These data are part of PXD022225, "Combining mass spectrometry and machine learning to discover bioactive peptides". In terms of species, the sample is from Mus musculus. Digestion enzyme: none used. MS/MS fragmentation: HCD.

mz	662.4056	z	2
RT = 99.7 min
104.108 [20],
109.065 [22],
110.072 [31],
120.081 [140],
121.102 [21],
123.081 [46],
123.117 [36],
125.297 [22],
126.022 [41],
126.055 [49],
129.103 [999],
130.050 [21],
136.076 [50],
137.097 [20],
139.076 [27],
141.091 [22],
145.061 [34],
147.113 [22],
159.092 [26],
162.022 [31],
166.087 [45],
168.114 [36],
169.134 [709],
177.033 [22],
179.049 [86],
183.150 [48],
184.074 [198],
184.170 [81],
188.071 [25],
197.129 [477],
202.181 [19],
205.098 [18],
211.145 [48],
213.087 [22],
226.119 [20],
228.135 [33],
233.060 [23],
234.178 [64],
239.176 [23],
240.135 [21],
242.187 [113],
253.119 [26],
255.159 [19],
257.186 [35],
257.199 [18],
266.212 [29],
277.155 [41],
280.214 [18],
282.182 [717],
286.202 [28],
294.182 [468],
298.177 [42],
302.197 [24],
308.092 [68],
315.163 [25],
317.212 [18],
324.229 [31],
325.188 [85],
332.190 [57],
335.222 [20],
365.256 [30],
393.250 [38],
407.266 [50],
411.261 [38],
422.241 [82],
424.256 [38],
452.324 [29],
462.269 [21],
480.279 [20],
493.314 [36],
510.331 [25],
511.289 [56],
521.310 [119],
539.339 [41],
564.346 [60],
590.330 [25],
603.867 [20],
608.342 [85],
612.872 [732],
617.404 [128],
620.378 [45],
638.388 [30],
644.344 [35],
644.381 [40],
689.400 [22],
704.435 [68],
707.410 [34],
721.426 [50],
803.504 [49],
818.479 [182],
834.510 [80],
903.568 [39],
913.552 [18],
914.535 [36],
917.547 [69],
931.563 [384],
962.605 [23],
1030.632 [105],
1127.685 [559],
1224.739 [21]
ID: VPPVQVSPLIKF 99%
Chemical formula: C65H106N14O15
Calculated mass: 1322.7962 Da
Precursor mass error: +0.3 ppm
Bonds covered: 10 of 11
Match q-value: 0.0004
Protein match: ATP synthase F(0) complex subunit e, mitochondrial (Atp5me, Q06185)
Protein's organism: Mus musculus
Neutral mass: 1322.797 Da
Order taken from the database: P8-L9
Peak identities:
| m/z | ion |
|---|---|
| 120.081 | immonium F |
| 166.087 | y1 |
| 169.134 | a2 |
| 183.150 | PL-CO internal |
| 197.129 | b2 |
| 211.145 | PL internal |
| 228.135 | VQ internal |
| 242.187 | IK internal |
| 277.155 | y2-NH3 |
| 294.182 | b3 |
| 298.177 | SPL internal |
| 324.229 | PLI internal |
| 325.188 | PVQ internal |
| 365.256 | a4 |
| 393.250 | b4 |
| 407.266 | y3 |
| 411.261 | SPLI internal |
| 422.241 | PPVQ internal |
| 424.256 | PVQV internal |
| 452.324 | PLIK internal |
| 493.314 | a5 |
| 511.289 | PVQVS internal |
| 521.310 | b5 |
| 564.346 | y10++ |
| 603.867 | y11-H2O++ |
| 608.342 | PPVQVS internal |
| 612.872 | y11++ |
| 617.404 | y5 |
| 620.378 | b6 |
| 689.400 | b7-H2O |
| 704.435 | y6 |
| 707.410 | b7 |
| 803.504 | y7 |
| 913.552 | y8-H2O |
| 914.535 | y8-NH3 |
| 917.547 | b9 |
| 931.563 | y8 |
| 1030.632 | b10 |
| 1127.685 | y10 |
| 1224.739 | y11 |